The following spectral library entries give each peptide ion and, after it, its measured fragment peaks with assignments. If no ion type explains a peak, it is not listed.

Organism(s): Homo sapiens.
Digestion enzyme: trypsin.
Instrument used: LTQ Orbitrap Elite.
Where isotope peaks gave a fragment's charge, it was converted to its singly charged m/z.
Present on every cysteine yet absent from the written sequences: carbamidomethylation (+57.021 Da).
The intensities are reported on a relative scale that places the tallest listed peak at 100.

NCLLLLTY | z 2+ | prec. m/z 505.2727
<pre>
136.075 [62] <Imm-Y>
182.081 [100] <y1>
215.139 [14] <internal-LT>
275.081 [28] <b2>
283.129 [54] <y2>
378.203 [10] <y3-H2O>
388.165 [50] <b3>
501.247 [46] <b4>
614.333 [27] <b5>
</pre>
Chance of being right: 99%

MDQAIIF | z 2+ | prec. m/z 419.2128
<pre>
120.081 [100] <Imm-F>
166.087 [63] <y1>
375.135 [27] <b3>
446.170 [39] <b4>
</pre>
Chance of being right: 95%

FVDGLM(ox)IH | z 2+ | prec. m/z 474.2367
<pre>
110.072 [4] <Imm-H>
120.081 [100] <Imm-F>
156.078 [12] <y1>
219.149 [71] <a2>
247.146 [12] <b2>
269.161 [9] <y2>
416.194 [5] <y3>
433.176 [15] <internal-DGLM(ox)>
586.295 [8] <y5>
637.333 [16] <y6-CH4SO>
701.328 [41] <y6>
800.394 [7] <y7>
</pre>
Chance of being right: 99%